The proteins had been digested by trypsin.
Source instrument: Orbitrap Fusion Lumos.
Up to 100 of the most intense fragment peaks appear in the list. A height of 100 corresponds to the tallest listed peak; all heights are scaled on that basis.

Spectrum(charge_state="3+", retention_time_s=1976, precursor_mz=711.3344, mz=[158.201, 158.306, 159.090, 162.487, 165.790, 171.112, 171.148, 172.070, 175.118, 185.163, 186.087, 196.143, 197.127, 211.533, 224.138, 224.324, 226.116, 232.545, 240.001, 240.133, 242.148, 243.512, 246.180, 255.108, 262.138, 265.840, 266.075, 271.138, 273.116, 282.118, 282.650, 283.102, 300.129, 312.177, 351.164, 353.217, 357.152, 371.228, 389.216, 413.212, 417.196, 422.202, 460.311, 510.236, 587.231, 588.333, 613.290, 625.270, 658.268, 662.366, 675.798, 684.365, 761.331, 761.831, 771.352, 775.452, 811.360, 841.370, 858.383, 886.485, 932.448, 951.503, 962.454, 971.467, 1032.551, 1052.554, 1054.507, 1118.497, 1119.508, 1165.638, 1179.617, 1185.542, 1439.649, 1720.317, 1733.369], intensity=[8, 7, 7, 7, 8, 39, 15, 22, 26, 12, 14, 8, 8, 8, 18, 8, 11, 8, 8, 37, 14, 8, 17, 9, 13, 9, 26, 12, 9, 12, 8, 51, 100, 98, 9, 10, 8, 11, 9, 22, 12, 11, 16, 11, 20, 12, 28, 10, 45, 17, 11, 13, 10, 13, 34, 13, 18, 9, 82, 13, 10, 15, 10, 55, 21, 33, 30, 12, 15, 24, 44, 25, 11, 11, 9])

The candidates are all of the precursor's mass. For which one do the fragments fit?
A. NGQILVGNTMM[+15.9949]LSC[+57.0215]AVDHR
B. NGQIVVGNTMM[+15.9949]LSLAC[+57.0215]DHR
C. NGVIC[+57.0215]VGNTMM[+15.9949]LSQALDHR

Option B.

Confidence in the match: highly likely, 90%
Other possibilities: NGQIVVGNTM[+15.9949]MLSLAC[+57.0215]DHR - less likely, 5%
What each peak is (first sequence):
| m/z | ion |
|---|---|
| 172.070 | b2 |
| 175.118 | y1 |
| 186.087 | GQ internal |
| 242.148 | QI internal |
| 255.108 | GNT-H2O internal |
| 271.138 | VGN internal |
| 273.116 | GNT internal |
| 282.118 | b3-H2O |
| 283.102 | b3-NH3 |
| 300.129 | b3 |
| 312.177 | y2 |
| 413.212 | b4 |
| 587.231 | y4 |
| 625.270 | y10++ |
| 658.268 | y5 |
| 675.798 | y11++ |
| 761.331 | y13++ |
| 761.831 | y13++ M+1 |
| 771.352 | y6 |
| 858.383 | y7 |
| 971.467 | y8 |
| 1054.507 | y9-CH4SO |
| 1118.497 | y9 |
| 1119.508 | y9 M+1 |
| 1185.542 | y10-CH4SO |